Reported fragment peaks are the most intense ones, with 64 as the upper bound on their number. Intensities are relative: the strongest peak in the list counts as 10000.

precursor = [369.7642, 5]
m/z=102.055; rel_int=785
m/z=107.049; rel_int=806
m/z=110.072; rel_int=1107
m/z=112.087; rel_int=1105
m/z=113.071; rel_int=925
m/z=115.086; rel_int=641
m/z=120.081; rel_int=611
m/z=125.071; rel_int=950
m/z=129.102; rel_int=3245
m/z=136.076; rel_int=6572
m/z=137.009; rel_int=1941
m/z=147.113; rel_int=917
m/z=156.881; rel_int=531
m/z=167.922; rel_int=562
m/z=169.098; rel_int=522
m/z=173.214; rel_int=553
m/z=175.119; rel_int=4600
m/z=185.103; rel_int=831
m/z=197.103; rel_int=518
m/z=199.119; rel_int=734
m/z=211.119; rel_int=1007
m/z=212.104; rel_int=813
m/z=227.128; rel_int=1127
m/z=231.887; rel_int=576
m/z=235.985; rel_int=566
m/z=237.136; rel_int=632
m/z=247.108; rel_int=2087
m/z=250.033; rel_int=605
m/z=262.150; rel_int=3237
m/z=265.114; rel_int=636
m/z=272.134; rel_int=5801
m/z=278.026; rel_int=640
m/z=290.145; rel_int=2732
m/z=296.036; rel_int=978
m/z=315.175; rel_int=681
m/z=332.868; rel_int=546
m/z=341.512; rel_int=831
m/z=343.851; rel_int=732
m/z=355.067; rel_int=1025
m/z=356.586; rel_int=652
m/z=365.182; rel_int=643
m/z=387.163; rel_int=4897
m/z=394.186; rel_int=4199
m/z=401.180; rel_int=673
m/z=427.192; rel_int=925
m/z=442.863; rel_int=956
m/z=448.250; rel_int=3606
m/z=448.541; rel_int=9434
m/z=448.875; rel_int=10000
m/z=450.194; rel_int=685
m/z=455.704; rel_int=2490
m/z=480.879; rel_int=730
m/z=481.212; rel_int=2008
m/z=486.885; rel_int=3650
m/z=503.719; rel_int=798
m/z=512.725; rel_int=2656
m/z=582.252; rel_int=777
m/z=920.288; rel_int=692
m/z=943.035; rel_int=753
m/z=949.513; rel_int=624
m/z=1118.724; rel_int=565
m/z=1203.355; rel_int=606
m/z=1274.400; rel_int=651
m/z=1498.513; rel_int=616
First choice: RDDDYRGGGDRYEDR
Confidence: confident, 99%
Other possibilities: none
Elemental formula: C73H109N27O30
Precursor mass error: +0.7 ppm
Explained intensity: 57%
Bond coverage: 10 of 14
From protein: Eukaryotic translation initiation factor 4B (EIF4B, P23588)
Protein's organism: Homo sapiens
Measured neutral mass: 1843.785 Da
Peak labels:
m/z=102.055; rel_int=785; annotation=imm. E
m/z=107.049; rel_int=806; annotation=?
m/z=110.072; rel_int=1107; annotation=?
m/z=112.087; rel_int=1105; annotation=imm. R-NH3
m/z=113.071; rel_int=925; annotation=?
m/z=115.086; rel_int=641; annotation=?
m/z=120.081; rel_int=611; annotation=?
m/z=125.071; rel_int=950; annotation=?
m/z=129.102; rel_int=3245; annotation=?
m/z=136.076; rel_int=6572; annotation=imm. Y
m/z=137.009; rel_int=1941; annotation=?
m/z=147.113; rel_int=917; annotation=?
m/z=156.881; rel_int=531; annotation=?
m/z=167.922; rel_int=562; annotation=?
m/z=169.098; rel_int=522; annotation=?
m/z=173.214; rel_int=553; annotation=?
m/z=175.119; rel_int=4600; annotation=y1
m/z=185.103; rel_int=831; annotation=?
m/z=197.103; rel_int=518; annotation=?
m/z=199.119; rel_int=734; annotation=?
m/z=211.119; rel_int=1007; annotation=?
m/z=212.104; rel_int=813; annotation=?
m/z=227.128; rel_int=1127; annotation=?
m/z=231.887; rel_int=576; annotation=?
m/z=235.985; rel_int=566; annotation=?
m/z=237.136; rel_int=632; annotation=?
m/z=247.108; rel_int=2087; annotation=?
m/z=250.033; rel_int=605; annotation=?
m/z=262.150; rel_int=3237; annotation=?
m/z=265.114; rel_int=636; annotation=?
m/z=272.134; rel_int=5801; annotation=b2
m/z=278.026; rel_int=640; annotation=?
m/z=290.145; rel_int=2732; annotation=y2
m/z=296.036; rel_int=978; annotation=?
m/z=315.175; rel_int=681; annotation=?
m/z=332.868; rel_int=546; annotation=?
m/z=341.512; rel_int=831; annotation=?
m/z=343.851; rel_int=732; annotation=?
m/z=355.067; rel_int=1025; annotation=?
m/z=356.586; rel_int=652; annotation=?
m/z=365.182; rel_int=643; annotation=?
m/z=387.163; rel_int=4897; annotation=b3
m/z=394.186; rel_int=4199; annotation=y10+++
m/z=401.180; rel_int=673; annotation=y3-H2O
m/z=427.192; rel_int=925; annotation=y6++
m/z=442.863; rel_int=956; annotation=?
m/z=448.250; rel_int=3606; annotation=?
m/z=448.541; rel_int=9434; annotation=y11+++
m/z=448.875; rel_int=10000; annotation=y11+++ 13C
m/z=450.194; rel_int=685; annotation=?
m/z=455.704; rel_int=2490; annotation=y7++
m/z=480.879; rel_int=730; annotation=?
m/z=481.212; rel_int=2008; annotation=?
m/z=486.885; rel_int=3650; annotation=y12+++
m/z=503.719; rel_int=798; annotation=y9-H2O++
m/z=512.725; rel_int=2656; annotation=y9++
m/z=582.252; rel_int=777; annotation=y4
m/z=920.288; rel_int=692; annotation=?
m/z=943.035; rel_int=753; annotation=?
m/z=949.513; rel_int=624; annotation=?
m/z=1118.724; rel_int=565; annotation=?
m/z=1203.355; rel_int=606; annotation=?
m/z=1274.400; rel_int=651; annotation=?
m/z=1498.513; rel_int=616; annotation=?

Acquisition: Organism: Homo sapiens. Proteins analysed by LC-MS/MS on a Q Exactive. Conditions of this sample: method: Q Exactive, LC-MS/MS. Peptides were produced with trypsin as the protease. Fragmentation | HCD.